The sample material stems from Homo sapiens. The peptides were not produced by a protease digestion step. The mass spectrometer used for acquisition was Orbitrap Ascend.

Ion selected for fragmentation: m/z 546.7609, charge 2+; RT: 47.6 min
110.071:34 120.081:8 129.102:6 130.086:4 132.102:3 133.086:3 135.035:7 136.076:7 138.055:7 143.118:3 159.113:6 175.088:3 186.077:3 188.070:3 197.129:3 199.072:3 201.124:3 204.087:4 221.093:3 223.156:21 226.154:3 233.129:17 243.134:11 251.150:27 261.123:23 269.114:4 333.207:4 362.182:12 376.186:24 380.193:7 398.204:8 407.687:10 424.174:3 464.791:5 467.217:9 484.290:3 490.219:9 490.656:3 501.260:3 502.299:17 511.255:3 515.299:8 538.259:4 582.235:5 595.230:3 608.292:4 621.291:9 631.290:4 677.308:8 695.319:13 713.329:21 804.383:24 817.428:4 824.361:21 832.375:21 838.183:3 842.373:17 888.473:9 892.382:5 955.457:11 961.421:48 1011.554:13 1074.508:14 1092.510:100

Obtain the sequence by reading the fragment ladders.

The precursor at m/z 546.7609 with charge 2+ has a neutral mass of 1091.507 Da.

The y series is read from the C-terminus and starts from water plus a proton (19.018):
y1 132.102: +113.084 = L/I
y3 398.204: +266.102 = possibly E + H (order not shown)
y ion 713.329: +315.125 = possibly E + W (order not shown)
y ion 842.373: +129.044 = E
y ion 955.457: +113.084 = L/I
Delta mass, final y ion to intact peptide (MH+): 137.06 = H

From the N-terminus, the b series, with one proton (1.007) as its origin:
b2 251.150: +250.143 = possibly H + L/I (order not shown)
b3 380.193: +129.043 = E
b5 608.292: +228.099 = possibly D + L/I, or E + V, or M + P, or N + N (order not shown)
b6 695.319: +87.027 = S
b7 832.375: +137.056 = H
b8 961.421: +129.046 = E
Gap from the last b ion to MH+ - H2O: 113.08 = L/I

Sequence with mass gaps: HLE<gap 228.099>SHEL. Any L could be I.

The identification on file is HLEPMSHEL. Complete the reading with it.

PM weighs 228.093, for the gap of 228.099.
Total: 1091.507 Da calculated, 1091.507 Da from the precursor.

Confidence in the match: 99%
Fragment annotation: 110.071 imm H, 132.102 y1, 223.156 a2, 243.134 y2-H2O, 251.150 b2, 362.182 b3-H2O, 380.193 b3, 398.204 y3, 407.687 b7-H2O++, 582.235 int PMSHE, 608.292 b5, 677.308 b6-H2O, 695.319 b6, 713.329 y6, 804.383 a7, 824.361 y7-H2O, 832.375 b7, 842.373 y7, 955.457 y8, 961.421 b8, 1092.510 prec